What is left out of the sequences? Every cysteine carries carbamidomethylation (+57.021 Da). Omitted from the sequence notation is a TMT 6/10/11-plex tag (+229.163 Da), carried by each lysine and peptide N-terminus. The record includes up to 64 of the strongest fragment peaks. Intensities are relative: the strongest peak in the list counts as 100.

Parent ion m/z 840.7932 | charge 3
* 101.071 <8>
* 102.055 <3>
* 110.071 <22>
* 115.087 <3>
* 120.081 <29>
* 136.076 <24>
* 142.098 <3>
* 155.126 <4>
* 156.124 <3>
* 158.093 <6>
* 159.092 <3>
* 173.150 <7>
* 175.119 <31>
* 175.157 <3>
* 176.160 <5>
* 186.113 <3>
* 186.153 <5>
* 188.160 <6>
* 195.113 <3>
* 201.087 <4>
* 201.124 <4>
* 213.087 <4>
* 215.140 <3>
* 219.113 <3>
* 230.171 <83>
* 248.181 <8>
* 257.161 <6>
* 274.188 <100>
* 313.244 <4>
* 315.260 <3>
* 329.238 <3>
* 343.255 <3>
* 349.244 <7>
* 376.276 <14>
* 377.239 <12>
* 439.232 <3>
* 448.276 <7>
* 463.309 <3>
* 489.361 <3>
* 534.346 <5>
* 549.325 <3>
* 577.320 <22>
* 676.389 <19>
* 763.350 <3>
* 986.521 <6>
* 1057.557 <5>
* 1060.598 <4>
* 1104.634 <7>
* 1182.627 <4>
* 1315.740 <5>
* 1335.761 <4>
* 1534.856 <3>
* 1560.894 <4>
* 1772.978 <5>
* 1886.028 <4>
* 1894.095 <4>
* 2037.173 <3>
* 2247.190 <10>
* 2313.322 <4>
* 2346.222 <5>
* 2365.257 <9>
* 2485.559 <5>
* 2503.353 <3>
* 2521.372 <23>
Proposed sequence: FAEVYFAQSQQKVFDVR
Posterior probability: 99%
Modified residues: only the fixed ones
Theoretical neutral mass: 2519.3578 Da
Precursor error: -0.0 ppm
Backbone bonds with an ion: 11 of 16
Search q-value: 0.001
Organism: Homo sapiens
Peak identities: 274.19 [y2+] | 230.17 [tag ion] | 175.12 [y1+] | 120.08 [imm(F)] | 136.08 [imm(Y)] | 577.32 [b3+] | 676.39 [b4+] | 377.24 [b1+] | 2247.19 [b15+] | 101.07 [imm(Q)] | 448.28 [b2+] | 349.24 [a1+] | 986.52 [b6+] | 257.16 [y2-NH3+] | 158.09 [y1-NH3+] | 1057.56 [b7+] | 1886.03 [b12+] | 1335.76 [y9+] | 201.09 [AE internal] | 102.06 [imm(E)] | 549.33 [a3+] | 1534.86 [y11+] | 219.11 [FA internal] | 195.11 [y3++]

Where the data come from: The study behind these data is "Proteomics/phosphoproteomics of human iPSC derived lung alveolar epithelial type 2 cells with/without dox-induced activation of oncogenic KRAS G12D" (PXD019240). The origin of the sample is Homo sapiens. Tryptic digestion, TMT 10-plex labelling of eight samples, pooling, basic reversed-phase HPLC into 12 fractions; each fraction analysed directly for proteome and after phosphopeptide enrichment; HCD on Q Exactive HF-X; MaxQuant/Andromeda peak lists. Sample details: strain: iPSC line with NKX2-1 GFP and SFTPC tdTomato reporters; material: iPSC-derived alveolar epithelial type 2 cells; genotype: doxycycline-inducible KRAS G12D in AAVS1; extract: whole proteome; tmt mix: doxycycline vs vehicle. Protease: trypsin. Spectrometer: Q Exactive HF-X. Fragment m/z values are singly charged equivalents where a charge could be assigned, and as recorded otherwise.